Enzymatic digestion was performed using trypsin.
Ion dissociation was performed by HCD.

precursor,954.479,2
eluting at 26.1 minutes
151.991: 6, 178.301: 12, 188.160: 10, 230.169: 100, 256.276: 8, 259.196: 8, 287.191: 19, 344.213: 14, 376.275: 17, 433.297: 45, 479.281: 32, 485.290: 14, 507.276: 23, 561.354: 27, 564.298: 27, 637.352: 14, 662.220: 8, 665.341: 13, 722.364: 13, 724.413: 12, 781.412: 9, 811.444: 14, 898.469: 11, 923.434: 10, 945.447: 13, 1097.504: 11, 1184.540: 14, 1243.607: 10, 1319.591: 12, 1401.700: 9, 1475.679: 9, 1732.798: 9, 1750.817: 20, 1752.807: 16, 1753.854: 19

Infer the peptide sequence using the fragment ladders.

Precursor m/z = 954.479, charge = 2+, neutral mass = 1906.943 Da.

The y-ion series, read from the C-terminus, with a start of 19.018 (water plus a proton):
y1 376.275: +357.257 = K(+229.16)
y2 433.297: +57.022 = G
y3 561.354: +128.057 = Q
y4 724.413: +163.059 = Y
y5 811.444: +87.031 = S
y6 898.469: +87.025 = S
y 1243.607: +345.138 = an unassigned stretch
From the last y ion to the whole peptide (MH+): 664.34 = an unassigned stretch

b series, N-terminal end first, starting from the mass of a proton (1.007):
b1 287.191: +286.184 = G with the terminal +229.16
b2 344.213: +57.022 = G
b3 507.276: +163.063 = Y
b4 564.298: +57.022 = G
b5 665.341: +101.043 = T
b6 722.364: +57.023 = G
b 923.434: +201.070 = a mass that would fit N + S
b 1097.504: +174.070 = possibly S + S
b 1184.540: +87.036 = S

Given the precursor mass, the b ion at 923.434 and the y ion at 898.469 break bonds that are 87.06 apart: S

Sequence with mass gaps: [+229.1629]-GGYGTG(201.070 Da)SSSYQGK[+229.1629].

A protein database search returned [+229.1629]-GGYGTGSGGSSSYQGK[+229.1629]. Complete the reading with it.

SGG weighs 201.075, for the gap of 201.070.
Its calculated mass is 1906.943 Da, and the precursor gives 1906.943.

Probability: 99%
Ions assigned: 376.275 -> y1, 433.297 -> y2, 561.354 -> y3, 724.413 -> y4, 811.444 -> y5, 898.469 -> y6, 1243.607 -> y11, 287.191 -> b1, 344.213 -> b2, 507.276 -> b3, 564.298 -> b4, 665.341 -> b5, 722.364 -> b6, 923.434 -> b9, 1097.504 -> b11, 1184.540 -> b12, 259.196 -> a1, 479.281 -> a3, 637.352 -> a5, 230.169 -> cleaved tag